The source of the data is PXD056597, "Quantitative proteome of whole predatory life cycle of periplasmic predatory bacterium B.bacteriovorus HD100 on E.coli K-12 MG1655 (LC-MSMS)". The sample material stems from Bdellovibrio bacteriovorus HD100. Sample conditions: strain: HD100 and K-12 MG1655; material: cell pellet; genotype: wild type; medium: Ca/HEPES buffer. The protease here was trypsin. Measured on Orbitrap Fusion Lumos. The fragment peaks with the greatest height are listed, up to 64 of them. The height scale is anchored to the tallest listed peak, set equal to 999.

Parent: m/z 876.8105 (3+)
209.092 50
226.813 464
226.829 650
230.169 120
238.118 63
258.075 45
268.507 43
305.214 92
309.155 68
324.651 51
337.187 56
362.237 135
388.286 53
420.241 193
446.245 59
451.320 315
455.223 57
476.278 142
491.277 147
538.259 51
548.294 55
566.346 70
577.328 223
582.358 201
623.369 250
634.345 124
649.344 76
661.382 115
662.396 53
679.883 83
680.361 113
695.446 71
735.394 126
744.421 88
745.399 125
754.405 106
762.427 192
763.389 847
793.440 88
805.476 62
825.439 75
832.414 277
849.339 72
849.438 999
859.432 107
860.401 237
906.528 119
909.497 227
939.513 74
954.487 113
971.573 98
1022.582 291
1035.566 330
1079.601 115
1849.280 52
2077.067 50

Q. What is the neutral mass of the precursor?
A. The value is 2627.410 Da, the product of (m/z − 1.00728) and 3.

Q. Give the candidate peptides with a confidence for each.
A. [+304.2071]-DAGITFIGPTVANIEAMGDK[+304.2071], probability 0.99

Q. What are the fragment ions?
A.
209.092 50 ?
226.813 464 ?
226.829 650 ?
230.169 120 ?
238.118 63 ?
258.075 45 ?
268.507 43 ?
305.214 92 cleaved tag
309.155 68 ?
324.651 51 ?
337.187 56 ?
362.237 135 ?
388.286 53 ?
420.241 193 b(1)
446.245 59 ?
451.320 315 y(1)
455.223 57 ?
476.278 142 ?
491.277 147 b(2)
538.259 51 ?
548.294 55 b(3)
566.346 70 y(2)
577.328 223 ?
582.358 201 ?
623.369 250 y(3)
634.345 124 ?
649.344 76 ?
661.382 115 b(4)
662.396 53 ?
679.883 83 ?
680.361 113 ?
695.446 71 ?
735.394 126 ?
744.421 88 b(5)-H2O
745.399 125 ?
754.405 106 y(4)
762.427 192 b(5)
763.389 847 ?
793.440 88 ?
805.476 62 ?
825.439 75 y(5)
832.414 277 ?
849.339 72 ?
849.438 999 ?
859.432 107 ?
860.401 237 ?
906.528 119 ?
909.497 227 b(6)
939.513 74 ?
954.487 113 y(6)
971.573 98 ?
1022.582 291 b(7)
1035.566 330 ?
1079.601 115 b(8)
1849.280 52 ?
2077.067 50 ?

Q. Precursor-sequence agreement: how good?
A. The m/z calculates to 876.8115, so the error is -1.1 ppm.

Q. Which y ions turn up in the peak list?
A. y1, y2, y3, y4, y5 and y6.